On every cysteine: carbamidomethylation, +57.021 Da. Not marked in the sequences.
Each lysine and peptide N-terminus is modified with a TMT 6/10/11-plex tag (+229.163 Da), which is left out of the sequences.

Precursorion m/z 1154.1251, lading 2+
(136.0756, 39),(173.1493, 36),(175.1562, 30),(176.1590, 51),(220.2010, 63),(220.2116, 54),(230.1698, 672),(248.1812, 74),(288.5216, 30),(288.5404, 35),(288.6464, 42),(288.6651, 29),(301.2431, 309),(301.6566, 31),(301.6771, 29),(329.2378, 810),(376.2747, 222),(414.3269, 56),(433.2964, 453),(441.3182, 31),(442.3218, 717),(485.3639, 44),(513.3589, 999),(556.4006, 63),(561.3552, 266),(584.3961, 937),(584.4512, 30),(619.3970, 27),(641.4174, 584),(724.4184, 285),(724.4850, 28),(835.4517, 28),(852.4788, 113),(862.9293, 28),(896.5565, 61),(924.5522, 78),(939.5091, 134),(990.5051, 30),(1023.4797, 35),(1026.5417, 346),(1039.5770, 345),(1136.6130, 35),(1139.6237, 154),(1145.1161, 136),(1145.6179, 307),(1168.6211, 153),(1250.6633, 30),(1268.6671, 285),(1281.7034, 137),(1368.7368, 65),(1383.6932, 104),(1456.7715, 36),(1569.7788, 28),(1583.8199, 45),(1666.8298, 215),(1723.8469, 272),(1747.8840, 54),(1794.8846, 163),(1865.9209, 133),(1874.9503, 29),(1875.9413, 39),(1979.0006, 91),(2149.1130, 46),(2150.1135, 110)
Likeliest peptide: VLAAGPWDEISSQYQGK (99%)
Modified residues: only the fixed ones; Precursor error: +1.9 ppm; Bond coverage: 16 of 16; Organism: Oceanidesulfovibrio marinus; Observed mass: 2306.236 Da
Peak identities:
513.3589 b3
584.3961 b4
329.2378 b1
442.3218 b2
230.1698 whole tag
641.4174 b5
433.2964 y2
1026.5417 y7
1039.5770 b8
301.2431 a1
1145.6179 parent-NH3(2+)
724.4184 y4
1268.6671 y9
1723.8469 y13
561.3552 y3
376.2747 y1
1666.8298 y12
1794.8846 y14
1139.6237 y8
1168.6211 b9
1281.7034 b10
1145.1161 parent-H2O(2+)
939.5091 y6
1865.9209 y15
852.4788 y5
1383.6932 y10
1979.0006 y16
924.5522 b7
1368.7368 b11
556.4006 a4
896.5565 a7
414.3269 a2
1583.8199 b13
485.3639 a3
136.0756 imm. Y
1875.9413 b15 M+1
1250.6633 y9-H2O
1874.9503 b15
1569.7788 y11
835.4517 y5-NH3

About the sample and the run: The sample under study is from Oceanidesulfovibrio marinus. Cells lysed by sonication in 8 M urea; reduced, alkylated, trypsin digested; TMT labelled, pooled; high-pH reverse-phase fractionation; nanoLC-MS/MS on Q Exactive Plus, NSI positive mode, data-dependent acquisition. Sample details: run type: fraction series; strain: CS1; material: cells. Digestion enzyme: trypsin. Instrument used: Q Exactive Plus. Fragmentation used: HCD.